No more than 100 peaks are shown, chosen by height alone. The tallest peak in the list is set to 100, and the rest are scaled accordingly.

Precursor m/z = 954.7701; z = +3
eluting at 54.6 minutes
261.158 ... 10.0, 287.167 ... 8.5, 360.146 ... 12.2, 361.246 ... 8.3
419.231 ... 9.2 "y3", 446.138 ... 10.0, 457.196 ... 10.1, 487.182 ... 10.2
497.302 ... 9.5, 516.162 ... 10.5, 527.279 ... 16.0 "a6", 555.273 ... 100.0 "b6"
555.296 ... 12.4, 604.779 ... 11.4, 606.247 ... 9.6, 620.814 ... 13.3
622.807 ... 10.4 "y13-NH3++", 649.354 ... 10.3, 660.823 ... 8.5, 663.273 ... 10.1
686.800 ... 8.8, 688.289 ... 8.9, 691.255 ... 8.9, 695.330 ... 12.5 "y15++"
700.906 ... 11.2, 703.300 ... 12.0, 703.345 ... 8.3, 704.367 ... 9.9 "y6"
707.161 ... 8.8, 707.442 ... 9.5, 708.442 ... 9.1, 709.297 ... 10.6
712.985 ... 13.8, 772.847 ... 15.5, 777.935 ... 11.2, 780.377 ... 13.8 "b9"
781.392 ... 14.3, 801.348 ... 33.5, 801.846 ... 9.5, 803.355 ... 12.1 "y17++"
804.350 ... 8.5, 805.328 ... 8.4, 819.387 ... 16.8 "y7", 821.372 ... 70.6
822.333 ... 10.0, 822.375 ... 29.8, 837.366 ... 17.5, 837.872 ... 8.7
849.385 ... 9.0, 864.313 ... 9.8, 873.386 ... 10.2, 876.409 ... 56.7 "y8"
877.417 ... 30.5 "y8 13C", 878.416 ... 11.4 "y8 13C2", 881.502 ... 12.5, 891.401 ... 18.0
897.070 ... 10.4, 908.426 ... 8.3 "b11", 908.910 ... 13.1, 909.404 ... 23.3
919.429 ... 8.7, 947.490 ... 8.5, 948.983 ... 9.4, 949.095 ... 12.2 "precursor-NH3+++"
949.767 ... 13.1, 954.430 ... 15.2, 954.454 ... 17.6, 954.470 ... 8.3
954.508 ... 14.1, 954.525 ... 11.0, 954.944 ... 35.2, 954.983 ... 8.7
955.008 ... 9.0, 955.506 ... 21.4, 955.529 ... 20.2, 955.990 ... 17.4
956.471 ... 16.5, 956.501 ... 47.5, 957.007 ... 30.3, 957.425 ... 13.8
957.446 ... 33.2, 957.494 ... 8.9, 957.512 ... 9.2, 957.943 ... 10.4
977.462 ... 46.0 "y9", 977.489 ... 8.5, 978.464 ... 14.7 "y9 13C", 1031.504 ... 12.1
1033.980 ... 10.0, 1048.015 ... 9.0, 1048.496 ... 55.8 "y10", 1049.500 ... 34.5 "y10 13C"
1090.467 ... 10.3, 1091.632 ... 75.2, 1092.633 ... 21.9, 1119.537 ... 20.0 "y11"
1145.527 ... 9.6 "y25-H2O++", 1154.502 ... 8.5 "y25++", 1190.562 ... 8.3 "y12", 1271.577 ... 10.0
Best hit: VGDSPVPGAGAYADDTAGAAAATGDGDILMR
Confidence in the match: 90%
Alternative assignments: none
Chemical formula: C119H188N34O46S
Calculated monoisotopic mass: 2861.3138 Da
Mass error: -8.8 ppm
Share of listed intensity explained: 31%
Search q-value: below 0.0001
Stretches of unproven order: V1-V6, P7-A9, G10-A11, Y12-D14, D15-T16, A17-A19, G26-I28, L29-R31

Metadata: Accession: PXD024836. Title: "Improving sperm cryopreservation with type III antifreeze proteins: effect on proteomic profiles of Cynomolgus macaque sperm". Conditions of this sample: organism: Macaca fascicularis; material: sperm. Proteolysis was carried out with trypsin. Instrument = timsTOF Pro.